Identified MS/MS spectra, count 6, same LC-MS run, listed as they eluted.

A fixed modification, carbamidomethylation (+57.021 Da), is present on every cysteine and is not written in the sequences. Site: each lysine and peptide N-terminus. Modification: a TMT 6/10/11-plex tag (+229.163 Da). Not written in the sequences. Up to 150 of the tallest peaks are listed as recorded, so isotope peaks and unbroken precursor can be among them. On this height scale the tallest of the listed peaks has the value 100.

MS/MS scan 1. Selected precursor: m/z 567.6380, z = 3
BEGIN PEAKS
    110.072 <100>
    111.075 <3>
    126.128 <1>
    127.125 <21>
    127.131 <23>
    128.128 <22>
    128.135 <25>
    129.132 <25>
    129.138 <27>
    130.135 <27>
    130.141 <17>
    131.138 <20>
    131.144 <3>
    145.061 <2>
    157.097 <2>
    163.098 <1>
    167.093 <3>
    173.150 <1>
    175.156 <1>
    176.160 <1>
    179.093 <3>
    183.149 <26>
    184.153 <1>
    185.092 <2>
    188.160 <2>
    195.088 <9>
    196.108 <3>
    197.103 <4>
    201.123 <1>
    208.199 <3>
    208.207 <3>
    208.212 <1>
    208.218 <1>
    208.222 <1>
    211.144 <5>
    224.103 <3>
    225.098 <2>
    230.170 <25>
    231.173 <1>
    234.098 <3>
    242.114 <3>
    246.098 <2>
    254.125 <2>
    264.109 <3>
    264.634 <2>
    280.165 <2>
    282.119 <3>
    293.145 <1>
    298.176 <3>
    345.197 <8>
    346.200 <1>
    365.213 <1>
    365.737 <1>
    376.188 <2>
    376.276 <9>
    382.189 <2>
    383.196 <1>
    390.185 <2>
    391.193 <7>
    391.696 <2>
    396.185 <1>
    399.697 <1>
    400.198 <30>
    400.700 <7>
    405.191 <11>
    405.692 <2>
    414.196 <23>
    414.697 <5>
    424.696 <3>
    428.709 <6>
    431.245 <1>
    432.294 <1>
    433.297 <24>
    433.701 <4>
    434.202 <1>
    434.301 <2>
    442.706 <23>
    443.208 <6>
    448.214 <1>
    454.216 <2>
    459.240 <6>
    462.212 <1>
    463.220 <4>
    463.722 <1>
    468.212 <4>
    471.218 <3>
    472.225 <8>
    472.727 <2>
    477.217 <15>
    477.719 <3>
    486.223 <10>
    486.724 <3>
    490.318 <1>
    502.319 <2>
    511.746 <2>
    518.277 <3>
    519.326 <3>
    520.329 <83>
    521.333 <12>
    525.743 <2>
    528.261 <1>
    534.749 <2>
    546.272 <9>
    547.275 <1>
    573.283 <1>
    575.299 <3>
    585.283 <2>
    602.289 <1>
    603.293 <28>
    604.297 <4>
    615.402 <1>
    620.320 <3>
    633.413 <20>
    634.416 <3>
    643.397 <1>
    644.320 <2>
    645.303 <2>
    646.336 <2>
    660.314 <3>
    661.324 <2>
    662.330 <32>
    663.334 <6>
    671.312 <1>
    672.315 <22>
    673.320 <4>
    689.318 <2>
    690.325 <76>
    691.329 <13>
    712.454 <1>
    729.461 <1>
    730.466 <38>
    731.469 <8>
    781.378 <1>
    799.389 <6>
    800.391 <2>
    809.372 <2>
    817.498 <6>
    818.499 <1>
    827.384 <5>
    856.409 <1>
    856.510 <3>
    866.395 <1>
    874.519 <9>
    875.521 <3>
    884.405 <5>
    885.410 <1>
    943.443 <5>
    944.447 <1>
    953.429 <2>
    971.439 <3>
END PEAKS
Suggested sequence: DNSGSHGSPISGK
Est. probability: 99%
Modifications: only the fixed ones
Intensity explained: 87%
Order not shown by the fragments: none
Interpreted peaks: 376.28: y1 | 433.30: y2 | 520.33: y3 | 633.41: y4 | 730.47: y5 | 365.74: y5(2+) | 817.50: y6 | 874.52: y7 | 345.20: b1 | 459.24: b2 | 546.27: b3 | 603.29: b4 | 690.33: b5 | 827.38: b6 | 414.20: b6(2+) | 884.41: b7 | 442.71: b7(2+) | 971.44: b8 | 486.22: b8(2+) | 534.75: b9(2+) | 502.32: y3-H2O | 615.40: y4-H2O | 712.45: y5-H2O | 856.51: y7-H2O | 528.26: b3-H2O | 585.28: b4-H2O | 672.32: b5-H2O | 809.37: b6-H2O | 405.19: b6-H2O(2+) | 866.40: b7-H2O | 433.70: b7-H2O(2+) | 953.43: b8-H2O | 477.22: b8-H2O(2+) | 525.74: b9-H2O(2+) | 431.25: a2 | 518.28: a3 | 575.30: a4 | 662.33: a5 | 799.39: a6 | 856.41: a7 | 943.44: a8 | 145.06: SG internal | 157.10: SP-CO internal | 167.09: HG-CO internal | 183.15: PI-CO internal | 185.09: SP internal | 195.09: HG internal | 197.10: SH-CO internal | 201.12: IS internal | 211.14: PI internal | 224.10: GSP-H2O internal | 225.10: SH internal | 242.11: GSP internal | 264.11: GSH-H2O internal | 280.17: SPI-H2O internal | 282.12: GSH internal | 298.18: SPI internal | 110.07: immonium H | 230.17: cleaved tag | 126.13: tag reporter | 127.13: tag reporter | 127.13: tag reporter | 128.13: tag reporter | 128.14: tag reporter | 129.13: tag reporter | 129.14: tag reporter | 130.14: tag reporter | 130.14: tag reporter | 131.14: tag reporter | 131.14: tag reporter | 111.08: immonium H M+1 | 184.15: PI-CO internal M+1 | 231.17: cleaved tag M+1 | 346.20: b1 M+1 | 405.69: b6-H2O(2+) M+1 | 414.70: b6(2+) M+1 | 434.20: b7-H2O(2+) M+1 | 434.30: y2 M+1 | 443.21: b7(2+) M+1 | 477.72: b8-H2O(2+) M+1 | 486.72: b8(2+) M+1 | 521.33: y3 M+1 | 547.28: b3 M+1 | 604.30: b4 M+1 | 634.42: y4 M+1 | 663.33: a5 M+1 | 673.32: b5-H2O M+1 | 691.33: b5 M+1 | 731.47: y5 M+1 | 800.39: a6 M+1 | 818.50: y6 M+1 | 875.52: y7 M+1 | 885.41: b7 M+1 | 944.45: a8 M+1

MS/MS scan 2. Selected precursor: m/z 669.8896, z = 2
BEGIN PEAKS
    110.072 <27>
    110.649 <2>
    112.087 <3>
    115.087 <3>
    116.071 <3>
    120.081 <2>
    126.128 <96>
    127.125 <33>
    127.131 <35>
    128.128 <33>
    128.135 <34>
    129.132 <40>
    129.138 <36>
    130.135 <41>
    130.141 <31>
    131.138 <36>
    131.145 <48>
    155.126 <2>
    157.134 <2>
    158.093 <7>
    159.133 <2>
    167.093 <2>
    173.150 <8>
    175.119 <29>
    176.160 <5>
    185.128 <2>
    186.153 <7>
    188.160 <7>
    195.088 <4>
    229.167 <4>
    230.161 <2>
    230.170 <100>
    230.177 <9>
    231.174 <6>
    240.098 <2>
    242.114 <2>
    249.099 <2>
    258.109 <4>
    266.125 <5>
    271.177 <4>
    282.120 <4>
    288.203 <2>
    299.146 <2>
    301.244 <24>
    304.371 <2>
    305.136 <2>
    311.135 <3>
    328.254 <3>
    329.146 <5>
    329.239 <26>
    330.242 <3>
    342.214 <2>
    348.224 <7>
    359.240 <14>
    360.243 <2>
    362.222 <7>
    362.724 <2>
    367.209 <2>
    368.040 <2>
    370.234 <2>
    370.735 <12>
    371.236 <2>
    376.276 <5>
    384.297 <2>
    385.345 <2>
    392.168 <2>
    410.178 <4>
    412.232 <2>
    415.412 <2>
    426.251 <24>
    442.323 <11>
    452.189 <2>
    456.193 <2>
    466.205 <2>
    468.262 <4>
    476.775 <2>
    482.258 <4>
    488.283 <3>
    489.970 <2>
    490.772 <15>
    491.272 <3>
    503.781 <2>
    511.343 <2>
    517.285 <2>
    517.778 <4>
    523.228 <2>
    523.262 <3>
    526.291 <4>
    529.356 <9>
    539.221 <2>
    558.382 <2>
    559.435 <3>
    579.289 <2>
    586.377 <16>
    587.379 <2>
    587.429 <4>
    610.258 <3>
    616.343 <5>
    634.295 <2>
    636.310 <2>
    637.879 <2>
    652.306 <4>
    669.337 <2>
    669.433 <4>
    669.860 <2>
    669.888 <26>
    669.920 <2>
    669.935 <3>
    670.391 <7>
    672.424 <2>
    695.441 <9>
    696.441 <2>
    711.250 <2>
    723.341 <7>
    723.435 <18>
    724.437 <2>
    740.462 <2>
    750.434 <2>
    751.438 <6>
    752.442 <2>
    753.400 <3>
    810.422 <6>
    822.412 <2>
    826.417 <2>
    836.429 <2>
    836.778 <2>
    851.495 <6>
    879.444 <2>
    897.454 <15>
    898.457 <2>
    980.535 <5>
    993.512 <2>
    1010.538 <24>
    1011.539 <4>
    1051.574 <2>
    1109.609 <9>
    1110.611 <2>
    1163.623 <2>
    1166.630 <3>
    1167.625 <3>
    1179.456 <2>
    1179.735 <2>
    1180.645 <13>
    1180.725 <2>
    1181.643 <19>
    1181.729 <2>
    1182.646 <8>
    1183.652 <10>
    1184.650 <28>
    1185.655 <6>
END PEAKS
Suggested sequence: VISGHQEALR
Est. probability: 99%
Modifications: only the fixed ones
Intensity explained: 77%
Order not shown by the fragments: none
Interpreted peaks: 175.12: y1 | 288.20: y2 | 359.24: y3 | 488.28: y4 | 616.34: y5 | 753.40: y6 | 810.42: y7 | 897.45: y8 | 1010.54: y9 | 329.24: b1 | 442.32: b2 | 529.36: b3 | 586.38: b4 | 723.44: b5 | 362.22: b5(2+) | 851.50: b6 | 426.25: b6(2+) | 980.54: b7 | 490.77: b7(2+) | 1051.57: b8 | 526.29: b8(2+) | 158.09: y1-NH3 | 271.18: y2-NH3 | 342.21: y3-NH3 | 879.44: y8-H2O | 993.51: y9-NH3 | 511.34: b3-H2O | 482.26: b7-NH3(2+) | 517.29: b8-H2O(2+) | 517.78: b8-NH3(2+) | 301.24: a1 | 558.38: a4 | 695.44: a5 | 669.89: p(2+) | 157.13: AL-CO internal | 167.09: GH-CO internal | 185.13: AL internal | 195.09: GH internal | 240.10: QE-H2O internal | 258.11: QE internal | 266.13: HQ internal | 282.12: SGH internal | 311.14: QEA-H2O internal | 329.15: QEA internal | 410.18: SGHQ internal | 452.19: GHQE internal | 466.21: HQEA internal | 110.07: immonium H | 112.09: immonium R-NH3 | 230.17: cleaved tag | 126.13: tag reporter | 127.13: tag reporter | 127.13: tag reporter | 128.13: tag reporter | 128.14: tag reporter | 129.13: tag reporter | 129.14: tag reporter | 130.14: tag reporter | 130.14: tag reporter | 131.14: tag reporter | 131.15: tag reporter | 231.17: cleaved tag M+1 | 330.24: b1 M+1 | 360.24: y3 M+1 | 362.72: b5(2+) M+1 | 491.27: b7(2+) M+1 | 587.38: b4 M+1 | 670.39: p(2+) M+1 | 696.44: a5 M+1 | 724.44: b5 M+1 | 898.46: y8 M+1 | 1011.54: y9 M+1

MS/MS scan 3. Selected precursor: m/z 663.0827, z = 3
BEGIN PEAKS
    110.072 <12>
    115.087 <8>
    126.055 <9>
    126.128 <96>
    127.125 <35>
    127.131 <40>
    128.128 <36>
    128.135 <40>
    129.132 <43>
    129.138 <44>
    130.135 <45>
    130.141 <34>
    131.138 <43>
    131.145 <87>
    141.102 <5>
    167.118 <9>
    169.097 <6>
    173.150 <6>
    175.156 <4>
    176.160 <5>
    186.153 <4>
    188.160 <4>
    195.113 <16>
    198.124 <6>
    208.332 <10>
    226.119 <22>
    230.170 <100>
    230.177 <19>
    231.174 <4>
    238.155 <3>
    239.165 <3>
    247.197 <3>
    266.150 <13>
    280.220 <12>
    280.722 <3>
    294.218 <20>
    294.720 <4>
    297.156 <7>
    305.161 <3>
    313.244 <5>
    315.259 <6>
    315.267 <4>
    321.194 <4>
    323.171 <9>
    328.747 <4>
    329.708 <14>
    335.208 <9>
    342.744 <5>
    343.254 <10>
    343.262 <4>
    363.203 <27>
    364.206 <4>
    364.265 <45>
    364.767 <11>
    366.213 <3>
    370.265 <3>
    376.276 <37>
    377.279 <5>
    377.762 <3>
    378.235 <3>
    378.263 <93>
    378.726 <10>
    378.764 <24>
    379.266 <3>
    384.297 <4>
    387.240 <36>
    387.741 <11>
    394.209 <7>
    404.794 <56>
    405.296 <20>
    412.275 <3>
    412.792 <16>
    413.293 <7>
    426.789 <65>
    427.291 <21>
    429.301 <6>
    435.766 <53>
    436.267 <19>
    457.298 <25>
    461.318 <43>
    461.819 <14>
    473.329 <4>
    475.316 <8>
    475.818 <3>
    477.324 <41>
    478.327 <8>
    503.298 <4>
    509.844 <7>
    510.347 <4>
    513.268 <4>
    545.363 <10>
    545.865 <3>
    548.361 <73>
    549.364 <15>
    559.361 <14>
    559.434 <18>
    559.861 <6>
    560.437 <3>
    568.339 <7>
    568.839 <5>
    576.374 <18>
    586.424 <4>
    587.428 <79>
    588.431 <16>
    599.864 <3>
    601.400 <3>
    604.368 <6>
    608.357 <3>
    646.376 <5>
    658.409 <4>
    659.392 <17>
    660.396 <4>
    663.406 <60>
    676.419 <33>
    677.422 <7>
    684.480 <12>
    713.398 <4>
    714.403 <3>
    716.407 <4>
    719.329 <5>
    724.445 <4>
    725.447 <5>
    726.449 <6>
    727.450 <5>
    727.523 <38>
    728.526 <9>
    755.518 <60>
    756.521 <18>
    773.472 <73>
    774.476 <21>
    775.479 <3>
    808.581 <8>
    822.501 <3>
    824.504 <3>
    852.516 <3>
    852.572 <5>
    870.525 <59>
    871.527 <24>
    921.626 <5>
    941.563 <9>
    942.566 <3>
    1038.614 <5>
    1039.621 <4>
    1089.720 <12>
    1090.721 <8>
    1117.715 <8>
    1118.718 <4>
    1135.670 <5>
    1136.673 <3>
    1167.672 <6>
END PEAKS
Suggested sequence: KPAPPPAPPQATK
Est. probability: 99%
Modifications: only the fixed ones
Intensity explained: 76%
Order not shown by the fragments: none
Interpreted peaks: 376.28: y1 | 477.32: y2 | 239.17: y2(2+) | 548.36: y3 | 676.42: y4 | 773.47: y5 | 387.24: y5(2+) | 870.53: y6 | 435.77: y6(2+) | 941.56: y7 | 1038.61: y8 | 1135.67: y9 | 568.34: y9(2+) | 587.43: b1 | 294.22: b1(2+) | 684.48: b2 | 342.74: b2(2+) | 755.52: b3 | 378.26: b3(2+) | 852.57: b4 | 426.79: b4(2+) | 475.32: b5(2+) | 1117.72: b7 | 559.36: b7(2+) | 658.41: y4-H2O | 659.39: y4-NH3 | 329.71: y4-H2O(2+) | 378.24: y5-H2O(2+) | 378.73: y5-NH3(2+) | 852.52: y6-H2O | 559.43: a1 | 727.52: a3 | 1089.72: a7 | 141.10: PA-CO internal | 167.12: PP-CO internal | 169.10: PA internal | 195.11: PP internal | 198.12: PQ-CO internal | 226.12: PQ internal | 266.15: PAP internal | 297.16: PQA internal | 323.17: PPQ internal | 363.20: PAPP internal | 394.21: APPQ internal | 230.17: cleaved tag | 126.13: tag reporter | 127.13: tag reporter | 127.13: tag reporter | 128.13: tag reporter | 128.14: tag reporter | 129.13: tag reporter | 129.14: tag reporter | 130.14: tag reporter | 130.14: tag reporter | 131.14: tag reporter | 131.15: tag reporter | 231.17: cleaved tag M+1 | 294.72: b1(2+) M+1 | 364.21: PAPP internal M+1 | 377.28: y1 M+1 | 378.76: b3(2+) M+1 | 379.27: b3(2+) M+2 | 387.74: y5(2+) M+1 | 427.29: b4(2+) M+1 | 436.27: y6(2+) M+1 | 475.82: b5(2+) M+1 | 478.33: y2 M+1 | 549.36: y3 M+1 | 559.86: b7(2+) M+1 | 560.44: a1 M+1 | 568.84: y9(2+) M+1 | 588.43: b1 M+1 | 660.40: y4-NH3 M+1 | 677.42: y4 M+1 | 728.53: a3 M+1 | 756.52: b3 M+1 | 774.48: y5 M+1 | 775.48: y5 M+2 | 871.53: y6 M+1 | 942.57: y7 M+1 | 1039.62: y8 M+1 | 1090.72: a7 M+1 | 1118.72: b7 M+1 | 1136.67: y9 M+1

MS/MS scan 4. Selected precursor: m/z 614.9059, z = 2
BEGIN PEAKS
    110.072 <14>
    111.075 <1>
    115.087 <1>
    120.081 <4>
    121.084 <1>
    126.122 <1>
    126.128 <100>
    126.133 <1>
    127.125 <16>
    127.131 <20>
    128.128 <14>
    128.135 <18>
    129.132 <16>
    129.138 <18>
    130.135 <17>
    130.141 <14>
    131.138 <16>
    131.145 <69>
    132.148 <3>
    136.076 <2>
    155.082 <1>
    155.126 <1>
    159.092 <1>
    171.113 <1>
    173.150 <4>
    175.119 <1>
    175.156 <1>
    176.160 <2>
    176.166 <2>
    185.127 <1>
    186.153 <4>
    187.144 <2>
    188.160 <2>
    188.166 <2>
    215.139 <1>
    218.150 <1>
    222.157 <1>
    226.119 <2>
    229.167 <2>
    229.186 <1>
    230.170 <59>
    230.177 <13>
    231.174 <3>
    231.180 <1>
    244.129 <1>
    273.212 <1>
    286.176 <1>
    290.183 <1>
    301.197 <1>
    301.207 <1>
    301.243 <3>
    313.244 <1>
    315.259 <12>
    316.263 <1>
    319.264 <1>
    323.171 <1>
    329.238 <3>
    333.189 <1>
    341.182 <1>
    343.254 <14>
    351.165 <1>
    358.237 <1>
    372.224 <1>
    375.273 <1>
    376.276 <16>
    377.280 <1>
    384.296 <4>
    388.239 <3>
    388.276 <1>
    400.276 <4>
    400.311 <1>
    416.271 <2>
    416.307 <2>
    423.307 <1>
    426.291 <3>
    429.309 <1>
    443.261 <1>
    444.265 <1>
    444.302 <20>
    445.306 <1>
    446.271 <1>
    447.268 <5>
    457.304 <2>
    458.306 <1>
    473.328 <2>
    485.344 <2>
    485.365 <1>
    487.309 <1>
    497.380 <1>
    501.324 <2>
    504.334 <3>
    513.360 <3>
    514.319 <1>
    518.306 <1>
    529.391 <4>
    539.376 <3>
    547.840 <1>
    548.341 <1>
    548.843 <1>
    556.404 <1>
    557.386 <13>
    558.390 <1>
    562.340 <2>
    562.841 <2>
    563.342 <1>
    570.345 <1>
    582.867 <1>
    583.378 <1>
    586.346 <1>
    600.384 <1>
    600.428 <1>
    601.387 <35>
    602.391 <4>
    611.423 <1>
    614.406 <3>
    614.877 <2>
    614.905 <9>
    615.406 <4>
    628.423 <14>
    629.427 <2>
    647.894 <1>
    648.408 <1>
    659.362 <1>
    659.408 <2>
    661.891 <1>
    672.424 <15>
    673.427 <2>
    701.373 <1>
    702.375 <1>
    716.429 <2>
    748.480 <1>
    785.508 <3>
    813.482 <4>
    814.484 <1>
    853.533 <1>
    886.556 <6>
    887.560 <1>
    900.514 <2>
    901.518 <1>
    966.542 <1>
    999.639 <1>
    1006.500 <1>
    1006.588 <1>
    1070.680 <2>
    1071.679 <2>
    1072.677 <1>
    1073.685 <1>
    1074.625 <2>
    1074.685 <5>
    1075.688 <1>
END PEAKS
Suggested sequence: ITIAPQK
Est. probability: 99%
Modifications: only the fixed ones
Intensity explained: 77%
Order not shown by the fragments: none
Interpreted peaks: 376.28: y1 | 504.33: y2 | 601.39: y3 | 672.42: y4 | 785.51: y5 | 886.56: y6 | 343.25: b1 | 444.30: b2 | 557.39: b3 | 628.42: b4 | 853.53: b6 | 487.31: y2-NH3 | 583.38: y3-H2O | 426.29: b2-H2O | 539.38: b3-H2O | 315.26: a1 | 416.31: a2 | 529.39: a3 | 600.43: a4 | 614.91: p(2+) | 185.13: IA internal | 187.14: TI-CO internal | 215.14: TI internal | 226.12: PQ internal | 286.18: TIA internal | 230.17: cleaved tag | 126.12: tag reporter | 126.13: tag reporter | 126.13: tag reporter | 127.13: tag reporter | 127.13: tag reporter | 128.13: tag reporter | 128.14: tag reporter | 129.13: tag reporter | 129.14: tag reporter | 130.14: tag reporter | 130.14: tag reporter | 131.14: tag reporter | 131.15: tag reporter | 132.15: tag reporter M+1 | 231.17: cleaved tag M+1 | 316.26: a1 M+1 | 377.28: y1 M+1 | 445.31: b2 M+1 | 558.39: b3 M+1 | 602.39: y3 M+1 | 615.41: p(2+) M+1 | 629.43: b4 M+1 | 673.43: y4 M+1 | 887.56: y6 M+1

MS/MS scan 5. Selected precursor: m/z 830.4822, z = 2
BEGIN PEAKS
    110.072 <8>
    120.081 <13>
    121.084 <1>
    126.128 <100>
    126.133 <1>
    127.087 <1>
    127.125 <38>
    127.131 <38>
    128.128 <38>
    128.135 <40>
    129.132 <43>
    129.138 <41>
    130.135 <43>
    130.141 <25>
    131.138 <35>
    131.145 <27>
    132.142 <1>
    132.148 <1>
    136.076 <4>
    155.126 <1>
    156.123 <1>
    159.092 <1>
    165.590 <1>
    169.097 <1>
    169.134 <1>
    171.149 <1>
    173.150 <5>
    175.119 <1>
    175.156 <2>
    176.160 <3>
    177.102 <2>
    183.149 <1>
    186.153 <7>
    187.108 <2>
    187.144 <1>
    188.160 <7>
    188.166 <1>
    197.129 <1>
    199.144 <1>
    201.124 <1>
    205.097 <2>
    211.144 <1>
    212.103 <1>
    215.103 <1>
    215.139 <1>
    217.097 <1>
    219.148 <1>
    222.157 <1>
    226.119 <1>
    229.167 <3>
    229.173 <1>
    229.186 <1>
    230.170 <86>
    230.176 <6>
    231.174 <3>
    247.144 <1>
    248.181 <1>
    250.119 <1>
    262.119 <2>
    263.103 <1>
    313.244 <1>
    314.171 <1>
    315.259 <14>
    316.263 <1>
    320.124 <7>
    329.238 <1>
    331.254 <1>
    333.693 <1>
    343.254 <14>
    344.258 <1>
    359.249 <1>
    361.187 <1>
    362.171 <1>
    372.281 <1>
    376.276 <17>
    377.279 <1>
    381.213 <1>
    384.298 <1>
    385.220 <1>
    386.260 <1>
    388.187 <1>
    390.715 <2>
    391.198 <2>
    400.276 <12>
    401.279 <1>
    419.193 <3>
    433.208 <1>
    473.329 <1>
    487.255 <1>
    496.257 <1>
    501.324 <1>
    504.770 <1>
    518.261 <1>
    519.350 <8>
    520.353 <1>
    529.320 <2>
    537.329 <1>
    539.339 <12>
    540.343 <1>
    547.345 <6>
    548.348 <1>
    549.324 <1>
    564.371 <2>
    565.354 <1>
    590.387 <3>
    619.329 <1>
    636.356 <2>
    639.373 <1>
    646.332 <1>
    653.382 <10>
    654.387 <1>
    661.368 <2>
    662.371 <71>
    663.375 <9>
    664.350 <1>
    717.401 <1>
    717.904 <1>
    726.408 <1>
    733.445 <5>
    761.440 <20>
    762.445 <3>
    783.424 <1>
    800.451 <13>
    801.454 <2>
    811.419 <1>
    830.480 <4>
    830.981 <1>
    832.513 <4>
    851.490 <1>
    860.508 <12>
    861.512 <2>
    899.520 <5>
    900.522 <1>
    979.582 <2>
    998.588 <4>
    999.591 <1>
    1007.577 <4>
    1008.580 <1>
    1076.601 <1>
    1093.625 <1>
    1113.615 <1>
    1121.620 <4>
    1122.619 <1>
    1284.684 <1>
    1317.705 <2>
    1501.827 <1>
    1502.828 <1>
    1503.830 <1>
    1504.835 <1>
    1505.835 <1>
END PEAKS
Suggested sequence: LGFDVVFNYK
Est. probability: 99%
Modifications: only the fixed ones
Intensity explained: 89%
Order not shown by the fragments: none
Interpreted peaks: 376.28: y1 | 539.34: y2 | 653.38: y3 | 800.45: y4 | 899.52: y5 | 998.59: y6 | 1113.62: y7 | 1317.71: y9 | 343.25: b1 | 400.28: b2 | 547.35: b3 | 662.37: b4 | 761.44: b5 | 860.51: b6 | 1007.58: b7 | 1121.62: b8 | 1284.68: b9 | 359.25: y1-NH3 | 636.36: y3-NH3 | 783.42: y4-NH3 | 315.26: a1 | 372.28: a2 | 519.35: a3 | 733.45: a5 | 832.51: a6 | 979.58: a7 | 1093.63: a8 | 830.48: p(2+) | 171.15: VV-CO internal | 177.10: GF-CO internal | 187.11: DV-CO internal | 199.14: VV internal | 205.10: GF internal | 215.10: DV internal | 219.15: VF-CO internal | 247.14: VF internal | 262.12: FN internal | 263.10: FD internal | 314.17: DVV internal | 320.12: GFD internal | 361.19: VFN internal | 362.17: FDV internal | 419.19: GFDV internal | 120.08: immonium F | 136.08: immonium Y | 230.17: cleaved tag | 126.13: tag reporter | 126.13: tag reporter | 127.13: tag reporter | 127.13: tag reporter | 128.13: tag reporter | 128.14: tag reporter | 129.13: tag reporter | 129.14: tag reporter | 130.14: tag reporter | 130.14: tag reporter | 131.14: tag reporter | 131.15: tag reporter | 121.08: immonium F M+1 | 132.14: tag reporter M+1 | 132.15: tag reporter M+1 | 231.17: cleaved tag M+1 | 316.26: a1 M+1 | 344.26: b1 M+1 | 377.28: y1 M+1 | 401.28: b2 M+1 | 520.35: a3 M+1 | 540.34: y2 M+1 | 548.35: b3 M+1 | 654.39: y3 M+1 | 663.38: b4 M+1 | 762.45: b5 M+1 | 801.45: y4 M+1 | 830.98: p(2+) M+1 | 861.51: b6 M+1 | 900.52: y5 M+1 | 999.59: y6 M+1 | 1008.58: b7 M+1 | 1122.62: b8 M+1

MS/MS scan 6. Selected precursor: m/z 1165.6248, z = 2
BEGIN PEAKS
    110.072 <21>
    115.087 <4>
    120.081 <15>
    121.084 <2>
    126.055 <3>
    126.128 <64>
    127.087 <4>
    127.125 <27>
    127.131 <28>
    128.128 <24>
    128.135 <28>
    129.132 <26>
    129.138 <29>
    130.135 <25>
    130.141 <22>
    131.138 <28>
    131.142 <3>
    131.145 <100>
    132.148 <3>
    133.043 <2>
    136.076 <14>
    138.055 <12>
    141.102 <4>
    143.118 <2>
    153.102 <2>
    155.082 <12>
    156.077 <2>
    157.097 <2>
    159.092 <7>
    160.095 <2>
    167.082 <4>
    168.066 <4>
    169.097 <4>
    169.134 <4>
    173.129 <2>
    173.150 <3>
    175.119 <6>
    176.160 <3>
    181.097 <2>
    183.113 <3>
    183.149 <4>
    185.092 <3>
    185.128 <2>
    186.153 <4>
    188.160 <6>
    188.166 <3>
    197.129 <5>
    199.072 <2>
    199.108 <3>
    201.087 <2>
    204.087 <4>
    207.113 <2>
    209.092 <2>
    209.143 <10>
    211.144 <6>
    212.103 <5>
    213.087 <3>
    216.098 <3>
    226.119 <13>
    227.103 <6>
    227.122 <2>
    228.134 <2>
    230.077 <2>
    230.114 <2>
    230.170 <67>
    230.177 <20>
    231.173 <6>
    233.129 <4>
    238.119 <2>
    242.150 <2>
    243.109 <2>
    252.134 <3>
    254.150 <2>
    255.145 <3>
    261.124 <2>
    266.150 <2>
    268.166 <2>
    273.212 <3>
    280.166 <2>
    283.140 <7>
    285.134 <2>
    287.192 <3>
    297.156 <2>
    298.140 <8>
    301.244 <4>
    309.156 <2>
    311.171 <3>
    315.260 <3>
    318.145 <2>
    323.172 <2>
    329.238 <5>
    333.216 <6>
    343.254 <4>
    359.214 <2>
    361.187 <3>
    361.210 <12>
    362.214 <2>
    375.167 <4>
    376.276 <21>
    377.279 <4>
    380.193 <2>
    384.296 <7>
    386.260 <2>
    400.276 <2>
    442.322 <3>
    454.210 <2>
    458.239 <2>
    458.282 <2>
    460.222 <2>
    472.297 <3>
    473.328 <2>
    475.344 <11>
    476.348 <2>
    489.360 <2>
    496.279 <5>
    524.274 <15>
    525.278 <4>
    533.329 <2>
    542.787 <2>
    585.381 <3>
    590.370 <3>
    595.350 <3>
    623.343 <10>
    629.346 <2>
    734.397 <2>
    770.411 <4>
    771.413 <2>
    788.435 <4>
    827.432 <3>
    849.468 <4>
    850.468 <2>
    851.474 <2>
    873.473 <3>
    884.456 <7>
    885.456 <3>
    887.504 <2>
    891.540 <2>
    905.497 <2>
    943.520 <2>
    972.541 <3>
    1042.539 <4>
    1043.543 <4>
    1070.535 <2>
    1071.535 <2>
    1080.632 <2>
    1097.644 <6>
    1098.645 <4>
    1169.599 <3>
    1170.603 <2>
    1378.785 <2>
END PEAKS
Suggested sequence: MYVFGGWVPLVM[+15.9949]DDVK
Est. probability: 99%
Modifications: oxidation on M12
Intensity explained: 65%
Order not shown by the fragments: P9-D13
Interpreted peaks: 376.28: y1 | 475.34: y2 | 590.37: y3 | 361.21: b1 | 524.27: b2 | 623.34: b3 | 770.41: b4 | 827.43: b5 | 884.46: b6 | 1070.54: b7 | 1169.60: b8 | 788.44: y5-CH4SO | 887.50: y6-CH4SO | 1097.64: y8-CH4SO | 333.22: a1 | 496.28: a2 | 595.35: a3 | 1042.54: a7 | 361.19: VFGG internal | 120.08: immonium F | 136.08: immonium Y | 159.09: immonium W | 230.17: cleaved tag | 126.13: tag reporter | 127.13: tag reporter | 127.13: tag reporter | 128.13: tag reporter | 128.14: tag reporter | 129.13: tag reporter | 129.14: tag reporter | 130.14: tag reporter | 130.14: tag reporter | 131.14: tag reporter | 131.14: tag reporter | 131.15: tag reporter | 121.08: immonium F M+1 | 132.15: tag reporter M+1 | 160.10: immonium W M+1 | 231.17: cleaved tag M+1 | 362.21: b1 M+1 | 377.28: y1 M+1 | 476.35: y2 M+1 | 525.28: b2 M+1 | 771.41: b4 M+1 | 885.46: b6 M+1 | 1043.54: a7 M+1 | 1071.54: b7 M+1 | 1098.65: y8-CH4SO M+1 | 1170.60: b8 M+1

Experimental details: Origin (species): Homo sapiens. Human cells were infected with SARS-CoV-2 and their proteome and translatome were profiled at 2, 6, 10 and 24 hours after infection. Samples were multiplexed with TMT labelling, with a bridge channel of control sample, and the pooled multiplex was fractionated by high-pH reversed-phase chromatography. Sample conditions: run type: fraction series; material: cells; fraction: 7. Proteins were proteolysed with trypsin. Which instrument and fragmentation? Q Exactive HF and HCD.